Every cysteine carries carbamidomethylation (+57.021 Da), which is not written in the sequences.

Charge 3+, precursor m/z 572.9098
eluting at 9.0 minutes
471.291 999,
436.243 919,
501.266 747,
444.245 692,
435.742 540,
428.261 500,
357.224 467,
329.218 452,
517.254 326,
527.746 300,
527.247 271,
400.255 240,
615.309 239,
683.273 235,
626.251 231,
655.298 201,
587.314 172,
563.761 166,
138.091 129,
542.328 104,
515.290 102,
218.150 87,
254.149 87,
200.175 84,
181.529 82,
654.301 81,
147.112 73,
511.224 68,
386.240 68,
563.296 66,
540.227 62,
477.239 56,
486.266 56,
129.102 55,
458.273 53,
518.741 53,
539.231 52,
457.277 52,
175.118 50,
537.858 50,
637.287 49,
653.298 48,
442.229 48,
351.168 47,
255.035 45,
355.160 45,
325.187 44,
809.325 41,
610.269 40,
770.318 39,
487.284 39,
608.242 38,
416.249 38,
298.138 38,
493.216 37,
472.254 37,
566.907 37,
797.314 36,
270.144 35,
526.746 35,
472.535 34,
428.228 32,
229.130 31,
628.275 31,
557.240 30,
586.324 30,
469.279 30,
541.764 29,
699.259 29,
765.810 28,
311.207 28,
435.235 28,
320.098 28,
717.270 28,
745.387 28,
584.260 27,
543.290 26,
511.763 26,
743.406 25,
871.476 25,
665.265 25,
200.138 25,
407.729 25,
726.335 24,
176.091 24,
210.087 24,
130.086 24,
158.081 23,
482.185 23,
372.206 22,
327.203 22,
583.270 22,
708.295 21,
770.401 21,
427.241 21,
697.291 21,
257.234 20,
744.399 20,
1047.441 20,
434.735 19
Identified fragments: 175.118 (y1), 351.168 (y7++), 472.535 (y15+++), 477.239 (y5), 566.907 (precursor-H2O+++), 708.295 (y15++), 765.810 (y16++), 809.325 (y17++), 1047.441 (y11)
Interpretation: VSDSGSHSGSDSHSGASR, probability 0.90
PTMs: none; Chemical formula: C64H101N25O31; Share of listed intensity explained: 3%; Backbone bonds with an ion: 7 of 17; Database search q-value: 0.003; Protein match: AP-4 complex accessory subunit Tepsin (TEPSIN, Q96N21); Taxon: Homo sapiens; Measured neutral mass: 1715.708 Da; Residues the ladder does not order: S4-H7, S8-D11, S12-H13, S14-S17

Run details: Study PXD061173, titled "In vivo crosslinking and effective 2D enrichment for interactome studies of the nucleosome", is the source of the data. The sample derives from Homo sapiens. Sample details: strain: K562; material: whole cells; treatment: in vivo crosslinking with DSBSO; dose: 2 mM DSBSO; extract: DBCO bead affinity enrichment of crosslinked peptides, size exclusion fractionation; fraction: SEC fraction 10. Digestion was done with trypsin. The measurements used Orbitrap Eclipse as the mass spectrometer and HCD for fragmentation.